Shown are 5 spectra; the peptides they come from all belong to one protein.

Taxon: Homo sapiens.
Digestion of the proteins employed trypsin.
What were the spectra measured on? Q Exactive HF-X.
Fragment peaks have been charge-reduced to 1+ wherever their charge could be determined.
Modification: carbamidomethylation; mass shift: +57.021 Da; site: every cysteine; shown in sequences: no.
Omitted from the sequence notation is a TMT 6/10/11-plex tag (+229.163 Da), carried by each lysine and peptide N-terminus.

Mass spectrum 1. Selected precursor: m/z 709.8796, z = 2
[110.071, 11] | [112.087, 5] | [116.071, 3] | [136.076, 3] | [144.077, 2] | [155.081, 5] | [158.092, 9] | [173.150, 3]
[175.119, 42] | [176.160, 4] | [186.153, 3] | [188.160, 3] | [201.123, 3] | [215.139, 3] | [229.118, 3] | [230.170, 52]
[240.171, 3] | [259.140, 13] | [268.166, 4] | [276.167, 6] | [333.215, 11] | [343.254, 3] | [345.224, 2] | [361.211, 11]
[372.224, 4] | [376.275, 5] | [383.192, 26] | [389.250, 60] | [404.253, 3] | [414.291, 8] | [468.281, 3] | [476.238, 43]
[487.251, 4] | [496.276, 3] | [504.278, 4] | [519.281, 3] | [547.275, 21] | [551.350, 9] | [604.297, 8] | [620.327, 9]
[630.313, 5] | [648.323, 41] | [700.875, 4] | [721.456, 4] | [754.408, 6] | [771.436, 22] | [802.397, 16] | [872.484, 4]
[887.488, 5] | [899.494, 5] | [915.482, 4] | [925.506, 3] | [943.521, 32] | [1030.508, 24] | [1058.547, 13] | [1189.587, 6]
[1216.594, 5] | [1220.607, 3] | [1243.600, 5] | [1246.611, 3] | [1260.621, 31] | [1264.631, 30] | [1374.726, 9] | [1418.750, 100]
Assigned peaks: 112.087: imm R-NH3 | 155.081: int. PG | 158.092: y1-NH3 | 175.119: y1 | 201.123: int. ID-CO | 215.139: int. LT | 229.118: int. ID | 230.170: cleaved tag | 259.140: y2-NH3 | 268.166: int. PGI | 276.167: y2 | 333.215: a1 | 361.211: b1 | 372.224: y3-NH3 | 383.192: int. PGID | 389.250: y3 | 476.238: b2 | 487.251: y4-NH3 | 496.276: int. PGIDL | 504.278: y4 | 519.281: a3 | 547.275: b3 | 620.327: a4 | 630.313: b4-H2O | 648.323: b4 | 700.875: prec-H2O++ | 754.408: y7-NH3 | 771.436: y7 | 802.397: b6 | 872.484: y8 | 887.488: a7 | 915.482: b7 | 925.506: y9-H2O | 943.521: y9 | 1030.508: b8 | 1058.547: y10 | 1418.750: prec
Sequences that fit:
- MDATPGIDLTR: very high

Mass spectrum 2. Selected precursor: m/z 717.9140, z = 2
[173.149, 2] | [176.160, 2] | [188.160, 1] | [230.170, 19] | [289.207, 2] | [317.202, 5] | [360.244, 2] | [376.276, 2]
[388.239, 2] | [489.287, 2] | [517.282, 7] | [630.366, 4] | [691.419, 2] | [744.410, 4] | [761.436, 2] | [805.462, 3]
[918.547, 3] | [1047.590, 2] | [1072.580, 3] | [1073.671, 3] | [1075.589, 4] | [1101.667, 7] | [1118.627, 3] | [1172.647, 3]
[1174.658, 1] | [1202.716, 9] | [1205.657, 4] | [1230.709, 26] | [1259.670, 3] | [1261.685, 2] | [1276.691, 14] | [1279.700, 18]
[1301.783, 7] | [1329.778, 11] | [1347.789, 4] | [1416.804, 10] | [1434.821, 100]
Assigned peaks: 230.170: cleaved tag | 289.207: a1 | 317.202: b1 | 360.244: a2 | 388.239: b2 | 489.287: a3 | 517.282: b3 | 630.366: b4 | 691.419: y4 | 744.410: b5 | 805.462: y5 | 918.547: y6 | 1047.590: y7 | 1073.671: a6 | 1101.667: b6 | 1118.627: y8 | 1202.716: a7 | 1230.709: b7 | 1301.783: a8 | 1329.778: b8 | 1434.821: prec
Sequences that fit:
- SAELNKEVS: very high

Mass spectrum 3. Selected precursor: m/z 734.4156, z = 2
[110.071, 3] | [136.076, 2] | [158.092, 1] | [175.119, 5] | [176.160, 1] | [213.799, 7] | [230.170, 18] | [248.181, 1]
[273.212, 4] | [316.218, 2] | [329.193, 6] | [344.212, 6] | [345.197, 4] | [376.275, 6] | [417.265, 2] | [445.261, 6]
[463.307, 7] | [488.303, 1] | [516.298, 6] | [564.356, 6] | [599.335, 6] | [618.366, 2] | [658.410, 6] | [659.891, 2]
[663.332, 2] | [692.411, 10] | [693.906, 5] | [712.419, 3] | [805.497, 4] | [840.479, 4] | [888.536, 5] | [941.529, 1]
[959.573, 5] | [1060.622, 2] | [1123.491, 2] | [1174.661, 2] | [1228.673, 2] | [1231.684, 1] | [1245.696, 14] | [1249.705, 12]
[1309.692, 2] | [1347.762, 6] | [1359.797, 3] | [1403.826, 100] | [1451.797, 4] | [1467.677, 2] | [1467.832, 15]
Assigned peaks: 230.170: cleaved tag | 316.218: a1 | 344.212: b1 | 376.275: y1 | 417.265: a2 | 445.261: b2 | 463.307: y2 | 488.303: a3 | 516.298: b3 | 564.356: y3 | 599.335: b4-CH4SO | 663.332: b4 | 692.411: y4 | 712.419: b5-CH4SO | 805.497: y5 | 840.479: b6-CH4SO | 888.536: y6-CH4SO | 941.529: b7-CH4SO | 959.573: y7-CH4SO | 1060.622: y8-CH4SO | 1467.832: prec
Sequences that fit:
- NTAM[+15.9949]IQTSK: very high

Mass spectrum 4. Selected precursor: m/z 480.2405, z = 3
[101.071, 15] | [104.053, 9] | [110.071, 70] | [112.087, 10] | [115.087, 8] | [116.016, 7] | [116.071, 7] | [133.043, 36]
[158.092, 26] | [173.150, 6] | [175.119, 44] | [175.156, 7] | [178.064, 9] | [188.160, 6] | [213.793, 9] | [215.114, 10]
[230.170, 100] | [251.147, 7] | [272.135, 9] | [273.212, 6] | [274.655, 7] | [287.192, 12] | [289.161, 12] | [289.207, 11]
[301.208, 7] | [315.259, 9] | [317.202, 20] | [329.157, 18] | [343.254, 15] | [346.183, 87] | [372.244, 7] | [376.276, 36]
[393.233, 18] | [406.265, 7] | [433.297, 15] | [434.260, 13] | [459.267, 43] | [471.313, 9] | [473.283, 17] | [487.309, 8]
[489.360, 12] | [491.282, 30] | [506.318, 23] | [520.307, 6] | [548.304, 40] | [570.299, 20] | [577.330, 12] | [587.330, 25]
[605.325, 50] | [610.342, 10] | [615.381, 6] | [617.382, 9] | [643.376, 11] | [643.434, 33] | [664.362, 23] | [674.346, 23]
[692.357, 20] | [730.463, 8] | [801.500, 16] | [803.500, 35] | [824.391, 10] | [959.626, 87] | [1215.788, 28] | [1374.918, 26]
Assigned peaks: 101.071: imm Q | 112.087: imm R-NH3 | 133.043: imm C(cam) | 158.092: y1-NH3 | 175.119: y1 | 215.114: y2-NH3 | 230.170: cleaved tag | 272.135: y3-NH3 | 287.192: b1 | 289.161: y3 | 329.157: y4-NH3 | 346.183: y4 | 406.265: a2 | 434.260: b2 | 459.267: y5 | 491.282: b3 | 520.307: a4 | 548.304: b4 | 570.299: y6-NH3 | 577.330: a5 | 587.330: y6 | 605.325: b5 | 664.362: a6 | 674.346: b6-H2O | 692.357: b6
Sequences that fit:
- GFGGGSCQLGGGR: very high

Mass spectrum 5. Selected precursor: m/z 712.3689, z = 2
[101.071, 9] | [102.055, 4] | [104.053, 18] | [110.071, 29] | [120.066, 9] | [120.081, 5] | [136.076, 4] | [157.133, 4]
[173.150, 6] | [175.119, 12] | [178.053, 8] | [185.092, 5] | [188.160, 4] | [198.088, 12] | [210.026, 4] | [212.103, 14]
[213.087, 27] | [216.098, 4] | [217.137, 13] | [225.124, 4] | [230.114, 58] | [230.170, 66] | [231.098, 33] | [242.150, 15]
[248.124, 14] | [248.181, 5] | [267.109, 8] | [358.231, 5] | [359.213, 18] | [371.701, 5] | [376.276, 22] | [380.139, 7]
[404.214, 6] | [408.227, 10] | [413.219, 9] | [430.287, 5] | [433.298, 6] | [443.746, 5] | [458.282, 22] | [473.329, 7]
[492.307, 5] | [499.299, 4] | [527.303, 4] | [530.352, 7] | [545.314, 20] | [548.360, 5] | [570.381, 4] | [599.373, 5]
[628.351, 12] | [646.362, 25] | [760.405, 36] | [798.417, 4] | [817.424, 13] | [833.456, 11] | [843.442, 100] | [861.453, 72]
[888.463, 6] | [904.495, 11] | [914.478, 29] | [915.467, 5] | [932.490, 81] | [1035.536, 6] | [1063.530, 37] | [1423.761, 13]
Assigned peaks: 101.071: imm Q | 102.055: y1-H2O | 104.053: imm M | 120.066: y1 | 198.088: int. TN-H2O | 216.098: int. TN | 230.114: y2-H2O | 230.170: cleaved tag | 231.098: y2-NH3 | 242.150: int. IQ | 248.124: y2 | 359.213: b1 | 430.287: a2 | 458.282: b2 | 527.303: b3-H2O | 545.314: b3 | 628.351: b4-H2O | 646.362: b4 | 760.405: b5 | 833.456: a6 | 843.442: b6-H2O | 861.453: b6 | 904.495: a7 | 914.478: b7-H2O | 915.467: b7-NH3 | 932.490: b7 | 1035.536: a8 | 1063.530: b8
Sequences that fit:
- EVSTNTAMIQT: very high

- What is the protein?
  Keratin, type I cytoskeletal 13 (KRT13, P13646).

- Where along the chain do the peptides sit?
  GFGGGSCQLGGGR (15-27), MDATPGIDLTR (262-272), SAELNKEVS (300-308), EVSTNTAMIQT (306-316), NTAMIQTSK (310-318).

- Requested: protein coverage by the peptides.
  That is 43 of 458 residues, so 9%.